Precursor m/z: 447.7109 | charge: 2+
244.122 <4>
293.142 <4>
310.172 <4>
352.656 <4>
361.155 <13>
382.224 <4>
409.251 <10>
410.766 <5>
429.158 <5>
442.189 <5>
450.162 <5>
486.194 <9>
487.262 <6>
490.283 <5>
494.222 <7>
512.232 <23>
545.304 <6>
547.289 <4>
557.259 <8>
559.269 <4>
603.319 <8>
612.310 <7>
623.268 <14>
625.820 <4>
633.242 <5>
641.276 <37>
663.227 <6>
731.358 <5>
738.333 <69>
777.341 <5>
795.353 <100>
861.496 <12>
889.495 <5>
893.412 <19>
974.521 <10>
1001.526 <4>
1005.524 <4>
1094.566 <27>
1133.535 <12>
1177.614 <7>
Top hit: VGPESDKY
Probability correct: 99%
Other contenders: none
Mods: none
Chemical formula: C39H59N9O15
Theoretical neutral mass: 893.4131 Da
Error: -6.5 ppm
Backbone bonds with an ion: 5 of 7
Specificity: one end was not made by the enzyme
Stretches of unproven order: S5-D6, K7-Y8
Ions assigned: 795.353 (y_7); 738.333 (y_6); 641.276 (y_5); 512.232 (y_4); 623.268 (y_5-H2O); 361.155 (y_6-NH3++); 557.259 (int(PESDK)); 494.222 (y_4-H2O); 777.341 (y_7-H2O); 429.158 (int(PESD)); 310.172 (y_2)

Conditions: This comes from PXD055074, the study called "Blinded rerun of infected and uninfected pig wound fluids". Sample: Sus scrofa domesticus. Recorded for this sample: material: wound fluid from dressing; time: 24 hours post infection (day 1); extract: endogenous peptides (30 kDa filtrate). The peptides come from proteins digested with trypsin. Instrument | timsTOF HT.